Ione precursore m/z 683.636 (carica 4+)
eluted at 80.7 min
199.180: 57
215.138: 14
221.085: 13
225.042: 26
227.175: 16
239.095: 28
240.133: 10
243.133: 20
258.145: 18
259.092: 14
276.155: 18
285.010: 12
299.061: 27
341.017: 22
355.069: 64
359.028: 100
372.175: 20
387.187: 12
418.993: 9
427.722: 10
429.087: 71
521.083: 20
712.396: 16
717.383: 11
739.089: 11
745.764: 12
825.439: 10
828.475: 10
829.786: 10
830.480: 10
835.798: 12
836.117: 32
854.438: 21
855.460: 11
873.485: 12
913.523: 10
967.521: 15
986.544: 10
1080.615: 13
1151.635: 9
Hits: {"LLEELVQKEKELQALLHQAIEEK": "very likely, 90%"}
PTMs: none
Molecular formula: C122H207N31O39
Cleavages seen: 8 of 22
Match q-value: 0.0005
Source protein: mitogen-activated protein kinase kinase kinase (MAP3K5, A0A8C0M897)
Matched peaks:
  199.180 a2
  227.175 b2
  258.145 y2-H2O
  276.155 y2
  372.175 int. LEE
  387.187 y3-H2O
  427.722 y7^2
  717.383 y6
  835.798 y21^3
  854.438 y7
  873.485 y22^3
  967.521 y8
  1080.615 y9
  1151.635 y10

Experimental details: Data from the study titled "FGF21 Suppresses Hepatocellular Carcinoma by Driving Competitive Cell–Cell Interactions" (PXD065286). This sample is of Canis lupus familiaris origin. Proteins were subjected to digestion with trypsin. Instrument: Q Exactive.